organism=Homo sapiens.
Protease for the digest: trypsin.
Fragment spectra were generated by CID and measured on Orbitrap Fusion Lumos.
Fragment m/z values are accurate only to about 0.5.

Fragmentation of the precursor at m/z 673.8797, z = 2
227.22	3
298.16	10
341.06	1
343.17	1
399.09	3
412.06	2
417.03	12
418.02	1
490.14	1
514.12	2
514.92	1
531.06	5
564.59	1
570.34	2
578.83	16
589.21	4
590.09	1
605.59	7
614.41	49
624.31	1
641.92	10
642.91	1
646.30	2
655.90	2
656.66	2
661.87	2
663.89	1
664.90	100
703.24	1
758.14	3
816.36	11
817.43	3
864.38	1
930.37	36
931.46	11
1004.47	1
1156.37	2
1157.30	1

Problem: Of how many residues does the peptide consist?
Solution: It has 11 residues.

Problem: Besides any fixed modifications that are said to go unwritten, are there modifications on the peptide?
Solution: Yes, it is modified: a TMT 6/10/11-plex tag on the N-terminus.

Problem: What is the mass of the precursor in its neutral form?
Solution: (m/z − 1.00728) × 2 = 1345.745 Da.

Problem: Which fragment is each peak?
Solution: 664.90 is precursor-H2O^2, 930.37 is b7, 417.03 is y4, 931.46 is b7+i, 816.36 is b6, 531.06 is y5, 589.21 is b3, 817.43 is b6+i, 399.09 is y4-H2O, 758.14 is y8, 514.12 is y5-NH3, 1156.37 is b9, 646.30 is b4, 418.02 is y4+i, 490.14 is b2, 590.09 is b3+i, 703.24 is b5, 1157.30 is b9+i

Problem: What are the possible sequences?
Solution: [+229.1629]-IFVGGLNPEAT (almost certain)